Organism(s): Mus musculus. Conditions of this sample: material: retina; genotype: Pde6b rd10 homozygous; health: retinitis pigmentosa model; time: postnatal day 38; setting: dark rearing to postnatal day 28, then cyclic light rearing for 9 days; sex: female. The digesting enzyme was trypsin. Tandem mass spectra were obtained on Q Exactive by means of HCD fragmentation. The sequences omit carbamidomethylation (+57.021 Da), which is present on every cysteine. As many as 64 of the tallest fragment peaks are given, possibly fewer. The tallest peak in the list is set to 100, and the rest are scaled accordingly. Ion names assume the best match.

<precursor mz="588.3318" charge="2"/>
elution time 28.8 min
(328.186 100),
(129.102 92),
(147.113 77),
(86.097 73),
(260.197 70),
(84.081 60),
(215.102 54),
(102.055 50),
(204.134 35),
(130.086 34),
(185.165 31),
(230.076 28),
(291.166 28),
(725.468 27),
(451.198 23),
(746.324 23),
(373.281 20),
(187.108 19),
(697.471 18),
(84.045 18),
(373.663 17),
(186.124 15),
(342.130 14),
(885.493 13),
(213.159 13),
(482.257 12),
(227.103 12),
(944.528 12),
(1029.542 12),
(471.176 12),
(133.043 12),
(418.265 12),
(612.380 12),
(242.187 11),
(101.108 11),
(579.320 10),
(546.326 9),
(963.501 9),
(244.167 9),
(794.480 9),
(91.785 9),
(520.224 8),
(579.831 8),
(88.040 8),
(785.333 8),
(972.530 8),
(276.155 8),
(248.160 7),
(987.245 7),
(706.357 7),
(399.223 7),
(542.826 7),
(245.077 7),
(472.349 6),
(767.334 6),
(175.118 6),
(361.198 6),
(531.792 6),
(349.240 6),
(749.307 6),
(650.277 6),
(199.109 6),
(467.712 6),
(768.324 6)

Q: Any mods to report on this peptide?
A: None.

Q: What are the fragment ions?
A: 147.113 = y1 +K | 204.134 = y2 +G | 291.166 = y3 +S | 451.198 = y4 +C | 706.357 = y7 +AAI | 963.501 = y9 +TR | 482.257 = y9 2+ | 531.792 = y10 2+ +V | 213.159 = b2 +LV | 612.380 = b6 | 725.468 = b7 +I | 885.493 = b8 +C | 972.530 = b9 +S | 1029.542 = b10 +G | 129.102 = y1-H2O | 130.086 = y1-NH3 | 186.124 = y2-H2O | 187.108 = y2-NH3 | 185.165 = a2 | 697.471 = a7 | 944.528 = a9 | 579.320 = p-H2O 2+ | 84.081 = Imm-K-NH3 | 86.097 = Imm-L/I | 101.108 = Imm-K | 133.043 = Imm-C(cam)

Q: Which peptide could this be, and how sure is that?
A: LVTRAAICSGK 0.99

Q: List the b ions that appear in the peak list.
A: b2, b6, b7, b8, b9 and b10.

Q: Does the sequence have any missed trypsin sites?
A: 1 altogether: after R4.

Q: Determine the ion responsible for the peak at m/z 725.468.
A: The annotation at m/z 725.468 is b7, which stands for the first 7 residues (LVTRAAI), charge 1+.

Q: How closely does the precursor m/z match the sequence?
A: Calculated m/z 588.3319 implies an error of -0.2 ppm.